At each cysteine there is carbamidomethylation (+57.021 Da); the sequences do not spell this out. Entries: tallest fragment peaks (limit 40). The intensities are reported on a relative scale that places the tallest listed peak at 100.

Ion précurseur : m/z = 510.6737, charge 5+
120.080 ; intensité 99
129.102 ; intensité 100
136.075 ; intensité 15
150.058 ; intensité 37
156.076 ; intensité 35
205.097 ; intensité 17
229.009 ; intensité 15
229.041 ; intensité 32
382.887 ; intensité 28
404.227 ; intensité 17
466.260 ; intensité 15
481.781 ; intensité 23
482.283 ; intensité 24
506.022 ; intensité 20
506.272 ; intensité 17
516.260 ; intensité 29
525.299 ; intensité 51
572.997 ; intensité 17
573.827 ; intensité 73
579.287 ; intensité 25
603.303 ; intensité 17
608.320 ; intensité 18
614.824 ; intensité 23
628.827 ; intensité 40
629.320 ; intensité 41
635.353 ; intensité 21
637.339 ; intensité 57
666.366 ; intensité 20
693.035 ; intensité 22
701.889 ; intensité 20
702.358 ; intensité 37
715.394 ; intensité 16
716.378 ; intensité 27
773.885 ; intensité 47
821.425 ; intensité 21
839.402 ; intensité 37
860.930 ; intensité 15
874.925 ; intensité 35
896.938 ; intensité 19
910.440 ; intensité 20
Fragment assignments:
ion	m/z
b(3)-H2O²⁺	120.080
y(10)³⁺	382.887
b(4)	404.227
y(8)²⁺	481.781
y(8)²⁺+i	482.283
y(9)²⁺	525.299
y(15)³⁺	572.997
y(10)²⁺	573.827
b(12)²⁺	579.287
b(13)²⁺	628.827
b(14)²⁺	702.358
Matches:
  KAGFAGDDAPRAVFPSIVGRPRHQ	0.90
Modifications: none
Theoretical neutral mass: 2548.3411 Da
Mass error: -3.5 ppm
Share of listed intensity explained: 35%
Bonds covered: 7 of 23
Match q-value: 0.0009
Termini: one end was not made by the enzyme
Order not fixed by the main ion series: K1-F4, A5-A9, P10-A12, I17-Q24

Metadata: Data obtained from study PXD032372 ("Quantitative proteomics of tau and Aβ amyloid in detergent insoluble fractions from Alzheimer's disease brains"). This one is from Homo sapiens. Experimental condition: material: frontal cortex; clinical group: Alzheimer's disease. Digest: Lys-N. Mass spectrometer Orbitrap Eclipse, fragmentation HCD.